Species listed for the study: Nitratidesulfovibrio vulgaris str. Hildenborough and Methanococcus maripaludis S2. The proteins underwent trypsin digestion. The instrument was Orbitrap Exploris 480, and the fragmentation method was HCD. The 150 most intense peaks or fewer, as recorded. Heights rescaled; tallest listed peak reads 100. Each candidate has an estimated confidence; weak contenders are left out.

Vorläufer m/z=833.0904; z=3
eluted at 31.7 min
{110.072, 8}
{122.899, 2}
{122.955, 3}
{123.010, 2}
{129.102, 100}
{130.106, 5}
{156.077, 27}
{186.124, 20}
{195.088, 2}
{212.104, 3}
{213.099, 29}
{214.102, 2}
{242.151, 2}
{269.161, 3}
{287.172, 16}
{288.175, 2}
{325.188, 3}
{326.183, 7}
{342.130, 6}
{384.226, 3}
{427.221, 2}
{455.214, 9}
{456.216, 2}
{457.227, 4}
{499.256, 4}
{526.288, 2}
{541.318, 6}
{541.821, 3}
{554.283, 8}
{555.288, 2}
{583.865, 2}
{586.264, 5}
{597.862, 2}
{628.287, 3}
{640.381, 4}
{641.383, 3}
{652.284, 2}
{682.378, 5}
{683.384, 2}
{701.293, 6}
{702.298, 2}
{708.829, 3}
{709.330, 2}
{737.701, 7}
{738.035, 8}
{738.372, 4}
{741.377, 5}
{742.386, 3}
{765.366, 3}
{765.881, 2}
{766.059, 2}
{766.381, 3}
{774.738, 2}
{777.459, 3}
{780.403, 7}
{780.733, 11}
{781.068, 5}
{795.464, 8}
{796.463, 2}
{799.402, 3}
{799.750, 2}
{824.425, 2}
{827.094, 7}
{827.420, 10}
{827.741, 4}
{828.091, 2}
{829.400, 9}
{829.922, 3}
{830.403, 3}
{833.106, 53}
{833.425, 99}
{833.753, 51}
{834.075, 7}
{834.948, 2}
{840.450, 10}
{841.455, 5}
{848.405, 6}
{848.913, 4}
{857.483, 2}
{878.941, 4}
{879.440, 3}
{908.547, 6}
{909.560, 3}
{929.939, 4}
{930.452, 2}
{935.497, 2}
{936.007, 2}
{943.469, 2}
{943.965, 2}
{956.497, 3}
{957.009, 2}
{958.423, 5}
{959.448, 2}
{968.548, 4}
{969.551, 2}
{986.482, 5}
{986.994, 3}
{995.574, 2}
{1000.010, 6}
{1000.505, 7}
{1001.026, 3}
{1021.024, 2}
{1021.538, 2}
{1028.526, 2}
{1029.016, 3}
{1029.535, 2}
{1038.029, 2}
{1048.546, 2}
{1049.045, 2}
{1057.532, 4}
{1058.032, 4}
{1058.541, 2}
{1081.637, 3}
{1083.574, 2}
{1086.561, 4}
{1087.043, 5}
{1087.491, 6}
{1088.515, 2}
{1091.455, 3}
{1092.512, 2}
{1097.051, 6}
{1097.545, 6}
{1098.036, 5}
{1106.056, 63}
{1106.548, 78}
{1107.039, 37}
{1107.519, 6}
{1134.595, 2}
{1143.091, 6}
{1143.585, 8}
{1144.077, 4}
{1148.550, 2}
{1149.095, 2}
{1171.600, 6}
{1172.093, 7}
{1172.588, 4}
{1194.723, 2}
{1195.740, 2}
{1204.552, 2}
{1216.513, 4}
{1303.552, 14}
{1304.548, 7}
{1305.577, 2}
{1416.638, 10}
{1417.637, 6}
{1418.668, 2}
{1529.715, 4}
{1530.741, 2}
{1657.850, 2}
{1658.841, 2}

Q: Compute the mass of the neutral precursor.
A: The neutral mass is 2496.249 Da, from (m/z − 1.00728) × 3.

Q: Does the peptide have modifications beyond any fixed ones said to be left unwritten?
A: No, none.

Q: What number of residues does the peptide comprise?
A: The peptide is 22 residues long.

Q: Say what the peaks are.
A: 110.072 H immonium, 156.077 y1, 186.124 internal-GK, 195.088 y2-H2O, 213.099 y2, 214.102 y2+i, 269.161 b3-H2O, 287.172 b3, 288.175 b3+i, 326.183 y3, 342.130 internal-PDE, 384.226 b4, 455.214 internal-PDEI, 456.216 internal-PDEI+i, 457.227 y4, 499.256 b5, 541.318 b10^2, 541.821 b10^2+i, 554.283 internal-PDEIV, 555.288 internal-PDEIV+i, 586.264 y5, 597.862 b11^2, 628.287 b6, 652.284 y11^2, 682.378 internal-PDEIVK, 683.384 internal-PDEIVK+i, 701.293 y6, 702.298 y6+i, 708.829 y12^2, 709.330 y12^2+i, 737.701 y19^3, 738.035 y19^3+i, 738.372 y19^3+2i, 741.377 b7, 742.386 b7+i, 765.366 y13^2, 780.403 y20^3, 780.733 y20^3+i, 781.068 y20^3+2i, 827.094 prec-H2O^3, 829.400 y7, 830.403 y7+i, 834.948 b15^2, 840.450 b8, 841.455 b8+i, 878.941 y15^2, 879.440 y15^2+i, 935.497 y16^2, 936.007 y16^2+i, 956.497 b17^2, 958.423 y8, 968.548 b9, 969.551 b9+i, 1000.010 y17^2, 1000.505 y17^2+i, 1021.024 b18^2, 1057.532 y18^2, 1058.032 y18^2+i, 1058.541 y18^2+2i, 1081.637 b10, 1086.561 b19^2, 1087.491 y9, 1097.051 y19-H2O^2, 1097.545 y19-H2O^2+i, 1106.056 y19^2, 1134.595 b20-NH3^2, 1143.091 b20^2, 1143.585 b20^2+i, 1144.077 b20^2+2i, 1171.600 b21^2, 1172.093 b21^2+i, 1172.588 b21^2+2i, 1194.723 b11, 1216.513 y10, 1303.552 y11, 1304.548 y11+i, 1416.638 y12, 1417.637 y12+i, 1529.715 y13, 1657.850 y14, 1658.841 y14+i

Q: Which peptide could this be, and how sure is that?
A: TGKPDEIVKILSEEEKDEMIGH, confident